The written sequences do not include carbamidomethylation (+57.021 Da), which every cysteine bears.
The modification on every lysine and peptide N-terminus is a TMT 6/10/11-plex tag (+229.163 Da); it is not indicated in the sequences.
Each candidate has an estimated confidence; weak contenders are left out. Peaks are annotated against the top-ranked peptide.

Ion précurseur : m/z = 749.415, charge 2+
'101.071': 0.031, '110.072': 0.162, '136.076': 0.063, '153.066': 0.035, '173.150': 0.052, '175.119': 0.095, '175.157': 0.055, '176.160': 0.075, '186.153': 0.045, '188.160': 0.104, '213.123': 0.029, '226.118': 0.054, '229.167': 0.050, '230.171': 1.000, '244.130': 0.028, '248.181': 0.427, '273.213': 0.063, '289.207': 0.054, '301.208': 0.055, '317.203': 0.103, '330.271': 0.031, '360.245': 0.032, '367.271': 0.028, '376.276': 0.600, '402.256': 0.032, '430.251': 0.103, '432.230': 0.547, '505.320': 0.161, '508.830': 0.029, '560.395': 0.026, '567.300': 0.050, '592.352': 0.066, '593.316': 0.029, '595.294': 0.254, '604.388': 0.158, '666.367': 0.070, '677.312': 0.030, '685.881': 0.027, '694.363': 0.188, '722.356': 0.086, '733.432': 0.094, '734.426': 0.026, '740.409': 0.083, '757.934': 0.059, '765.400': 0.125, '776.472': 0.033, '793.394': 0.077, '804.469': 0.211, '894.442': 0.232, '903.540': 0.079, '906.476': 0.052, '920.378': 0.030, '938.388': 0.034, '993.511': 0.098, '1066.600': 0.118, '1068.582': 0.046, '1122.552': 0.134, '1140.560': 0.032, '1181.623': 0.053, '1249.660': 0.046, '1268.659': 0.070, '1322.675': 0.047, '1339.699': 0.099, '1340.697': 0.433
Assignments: 376.276 [y1] | 505.320 [y2] | 604.388 [y3] | 733.432 [y4] | 804.469 [y5] | 903.540 [y6] | 1066.600 [y7] | 1181.623 [y8] | 317.203 [b1] | 432.230 [b2] | 595.294 [b3] | 694.363 [b4] | 765.400 [b5] | 894.442 [b6] | 993.511 [b7] | 1122.552 [b8] | 289.207 [a1] | 567.300 [a3] | 666.367 [a4] | 740.409 [precursor-H2O++] | 136.076 [Imm-Y] | 230.171 [cleaved tag]
Leading candidate: SDYVAEVEK - confident, 99%
Modified residues: only the fixed ones
Theoretical neutral mass: 1496.8128 Da
Backbone bonds with an ion: 8 of 8
From protein: Hematopoietic cell-specific Lyn substrate 1 (HCLS1, I3ITS4)
Position in protein: 99-107
Taxon: Oreochromis niloticus
Precursor neutral mass: 1496.815 Da
Residues whose order the peaks leave open: none

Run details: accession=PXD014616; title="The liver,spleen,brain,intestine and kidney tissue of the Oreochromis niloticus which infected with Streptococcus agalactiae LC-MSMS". The biological source of the sample is Oreochromis niloticus niloticus. Recorded for this sample: fraction: 5. The digestion used trypsin. Fragmentation was carried out by HCD, with Q Exactive as the instrument.